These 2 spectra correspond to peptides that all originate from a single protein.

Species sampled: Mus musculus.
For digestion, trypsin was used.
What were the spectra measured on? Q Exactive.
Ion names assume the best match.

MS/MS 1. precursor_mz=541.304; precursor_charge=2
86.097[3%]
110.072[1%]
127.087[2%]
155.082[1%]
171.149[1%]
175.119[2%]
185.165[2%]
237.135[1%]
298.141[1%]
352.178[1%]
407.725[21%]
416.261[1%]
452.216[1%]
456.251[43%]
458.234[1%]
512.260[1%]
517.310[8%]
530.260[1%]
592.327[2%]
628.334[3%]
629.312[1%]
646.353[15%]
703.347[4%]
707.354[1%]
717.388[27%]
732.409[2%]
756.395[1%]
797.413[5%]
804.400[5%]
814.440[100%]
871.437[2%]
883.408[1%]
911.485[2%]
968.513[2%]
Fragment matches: 175.119 -> y1 +R, 416.261 -> y3 +IQ, 517.310 -> y4 +T, 646.353 -> y5 +E, 717.388 -> y6 +A, 814.440 -> y7 +P, 407.725 -> y7²⁺, 911.485 -> y8 +P, 456.251 -> y8²⁺, 968.513 -> y9 +G, 628.334 -> y5-H2O, 797.413 -> y7-NH3, 127.087 -> internal-GP-CO, 155.082 -> internal-GP, 298.141 -> internal-PAE, 86.097 -> Imm-L/I
Best candidate: IGPPAETIQR [very strong]

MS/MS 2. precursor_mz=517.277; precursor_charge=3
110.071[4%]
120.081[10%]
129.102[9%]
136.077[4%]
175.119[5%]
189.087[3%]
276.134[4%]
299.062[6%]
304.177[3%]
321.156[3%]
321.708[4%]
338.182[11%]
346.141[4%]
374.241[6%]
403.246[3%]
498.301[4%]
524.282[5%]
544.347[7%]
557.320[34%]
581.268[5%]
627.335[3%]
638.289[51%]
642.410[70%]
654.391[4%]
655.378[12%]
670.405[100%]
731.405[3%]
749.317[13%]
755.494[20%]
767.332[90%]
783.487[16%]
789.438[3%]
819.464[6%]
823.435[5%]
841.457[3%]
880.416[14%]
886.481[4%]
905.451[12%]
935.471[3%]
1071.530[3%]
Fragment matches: 175.119 -> y1 +R, 338.182 -> y2 +Y, 581.268 -> y4 +NE, 638.289 -> y5 +G, 767.332 -> y6 +E, 880.416 -> y7 +I, 304.177 -> b2 +FR, 403.246 -> b3 +V, 557.320 -> b5 +PG, 670.405 -> b6 +L, 783.487 -> b7 +I, 321.156 -> y2-NH3, 749.317 -> y6-H2O, 642.410 -> a6, 755.494 -> a7, 120.081 -> Imm-F, 136.077 -> Imm-Y
Best candidate: FRVPGLIEGNEYR [very strong]

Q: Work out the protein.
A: Titin (Ttn, A2ASS6).